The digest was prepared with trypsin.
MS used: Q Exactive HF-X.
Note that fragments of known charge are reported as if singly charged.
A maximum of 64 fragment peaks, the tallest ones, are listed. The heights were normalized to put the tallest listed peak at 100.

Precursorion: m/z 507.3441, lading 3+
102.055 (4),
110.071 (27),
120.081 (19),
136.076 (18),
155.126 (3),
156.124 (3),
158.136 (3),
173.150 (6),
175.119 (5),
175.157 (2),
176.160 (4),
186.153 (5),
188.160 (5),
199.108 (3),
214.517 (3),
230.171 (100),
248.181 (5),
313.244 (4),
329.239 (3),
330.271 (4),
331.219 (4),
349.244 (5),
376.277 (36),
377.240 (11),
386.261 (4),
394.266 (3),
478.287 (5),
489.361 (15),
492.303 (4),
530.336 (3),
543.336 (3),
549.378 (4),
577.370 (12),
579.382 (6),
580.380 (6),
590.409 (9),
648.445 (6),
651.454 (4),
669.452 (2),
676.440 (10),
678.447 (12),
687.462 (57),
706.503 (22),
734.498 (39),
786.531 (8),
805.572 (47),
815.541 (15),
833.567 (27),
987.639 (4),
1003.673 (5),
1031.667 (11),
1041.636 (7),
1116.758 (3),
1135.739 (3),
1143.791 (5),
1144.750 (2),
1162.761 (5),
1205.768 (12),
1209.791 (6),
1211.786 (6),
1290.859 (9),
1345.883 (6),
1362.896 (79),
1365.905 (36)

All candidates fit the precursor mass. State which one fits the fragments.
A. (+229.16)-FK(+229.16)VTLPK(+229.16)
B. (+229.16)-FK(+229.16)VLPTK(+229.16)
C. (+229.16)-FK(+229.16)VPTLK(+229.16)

Option C. Compare the matched b and y ions: 8 for A, 8 for B and 11 for C.

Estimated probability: 0.99
Fragment assignments: 230.17 -> intact tag, 687.46 -> y4, 805.57 -> a3, 734.50 -> b2, 376.28 -> y1, 833.57 -> b3, 706.50 -> a2, 120.08 -> imm F, 489.36 -> y2, 377.24 -> b1, 1031.67 -> b5, 590.41 -> y3, 786.53 -> y5, 1143.79 -> y6, 349.24 -> a1, 1003.67 -> a5, 199.11 -> internal-PT, 1116.76 -> a6, 1144.75 -> b6, 669.45 -> y4-H2O